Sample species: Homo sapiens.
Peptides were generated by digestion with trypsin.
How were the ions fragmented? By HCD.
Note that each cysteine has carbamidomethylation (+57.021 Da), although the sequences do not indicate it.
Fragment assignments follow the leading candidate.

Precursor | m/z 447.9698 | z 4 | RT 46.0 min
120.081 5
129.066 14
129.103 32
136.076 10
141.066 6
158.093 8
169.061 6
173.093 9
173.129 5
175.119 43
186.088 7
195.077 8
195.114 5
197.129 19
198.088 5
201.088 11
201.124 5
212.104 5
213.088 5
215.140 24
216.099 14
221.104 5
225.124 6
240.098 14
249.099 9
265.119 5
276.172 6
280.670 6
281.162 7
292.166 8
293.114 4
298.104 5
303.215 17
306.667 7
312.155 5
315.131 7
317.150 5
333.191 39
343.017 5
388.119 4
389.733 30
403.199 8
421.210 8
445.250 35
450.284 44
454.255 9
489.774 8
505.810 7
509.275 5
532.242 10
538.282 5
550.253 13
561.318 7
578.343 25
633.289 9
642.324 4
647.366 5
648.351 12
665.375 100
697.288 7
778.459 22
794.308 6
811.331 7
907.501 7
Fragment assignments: 175.119 y1 | 303.215 y2 | 450.284 y3 | 578.343 y4 | 665.375 y5 | 333.191 y5++ | 778.459 y6 | 389.733 y6++ | 907.501 y7 | 454.255 y7++ | 489.774 y8++ | 292.166 b2 | 421.210 b3 | 550.253 b4 | 697.288 b5 | 811.331 b6 | 158.093 y1-NH3 | 561.318 y4-NH3 | 281.162 y4-NH3++ | 647.366 y5-H2O | 648.351 y5-NH3 | 445.250 y7-H2O++ | 538.282 y9-NH3++ | 403.199 b3-H2O | 532.242 b4-H2O | 633.289 b5-CH4SO | 794.308 b6-NH3 | 173.093 int AE-CO | 173.129 int IS-CO | 186.088 int NA | 198.088 int SQ-H2O | 201.088 int AE | 201.124 int IS | 216.099 int SQ | 265.119 int YE-CO | 276.172 int FK | 293.114 int YE | 315.131 int NAE | 120.081 imm(F) | 136.076 imm(Y)
Possible peptides:
  KYEEM[Oxidation]NAEISQFKR, probability 0.99
PTMs: oxidation on M5 | Formula: C77H121N21O26S | Protein: Guanylate-binding protein 6 (GBP6, Q6ZN66) | Protein positions: 567-580 | Protein's organism: Homo sapiens | Order not shown by the fragments: K1-Y2